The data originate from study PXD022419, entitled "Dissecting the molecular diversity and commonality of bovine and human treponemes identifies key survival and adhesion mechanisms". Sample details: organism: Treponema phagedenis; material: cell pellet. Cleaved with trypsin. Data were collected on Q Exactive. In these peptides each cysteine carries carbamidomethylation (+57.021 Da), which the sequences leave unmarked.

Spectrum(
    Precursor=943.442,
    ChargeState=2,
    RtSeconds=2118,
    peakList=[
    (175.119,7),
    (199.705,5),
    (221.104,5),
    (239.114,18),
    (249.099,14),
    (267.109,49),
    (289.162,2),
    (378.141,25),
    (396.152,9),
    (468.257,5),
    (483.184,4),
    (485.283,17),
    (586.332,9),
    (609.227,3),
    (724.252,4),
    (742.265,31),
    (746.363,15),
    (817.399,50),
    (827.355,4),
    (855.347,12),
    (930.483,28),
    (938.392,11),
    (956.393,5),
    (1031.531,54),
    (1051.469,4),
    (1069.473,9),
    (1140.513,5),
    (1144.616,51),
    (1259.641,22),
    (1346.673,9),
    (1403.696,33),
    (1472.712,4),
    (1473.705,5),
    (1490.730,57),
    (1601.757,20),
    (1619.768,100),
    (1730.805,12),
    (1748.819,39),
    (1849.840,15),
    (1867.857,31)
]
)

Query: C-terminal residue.
It is arginine (R).

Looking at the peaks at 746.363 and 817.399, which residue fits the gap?
Peak-to-peak difference 71.036; matches alanine (A), residue mass 71.037.

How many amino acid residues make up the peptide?
Its length is 17 residues.

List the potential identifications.
HEESGSDITIACTPVNR [very strong, 99%]

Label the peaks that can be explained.
175.119 y(1), 239.114 a(2), 249.099 b(2)-H2O, 267.109 b(2), 289.162 y(2), 378.141 b(3)-H2O, 396.152 b(3), 468.257 y(4)-NH3, 483.184 b(4), 485.283 y(4), 586.332 y(5), 609.227 b(6)-H2O, 724.252 b(7)-H2O, 742.265 b(7), 746.363 y(6), 817.399 y(7), 827.355 a(8), 855.347 b(8), 930.483 y(8), 938.392 b(9)-H2O, 956.393 b(9), 1031.531 y(9), 1051.469 b(10)-H2O, 1069.473 b(10), 1140.513 b(11), 1144.616 y(10), 1259.641 y(11), 1346.673 y(12), 1403.696 y(13), 1472.712 y(14)-H2O, 1473.705 y(14)-NH3, 1490.730 y(14), 1601.757 y(15)-H2O, 1619.768 y(15), 1730.805 y(16)-H2O, 1748.819 y(16)

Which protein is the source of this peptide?
Glucose-1-phosphate adenylyltransferase (FUT82_15970, A0AAE6IW74, Treponema phagedenis), residues 139 to 155 (other genes whose proteins hold it: 1).

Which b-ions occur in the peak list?
b2, b3, b4, b7, b8, b9, b10 and b11.

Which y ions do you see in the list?
y1, y2, y4, y5, y6, y7, y8, y9, y10, y11, y12, y13, y14, y15 and y16.

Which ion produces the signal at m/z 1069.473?
m/z 1069.473, ion b(10), the first 10 residues (HEESGSDITI), charge 1+.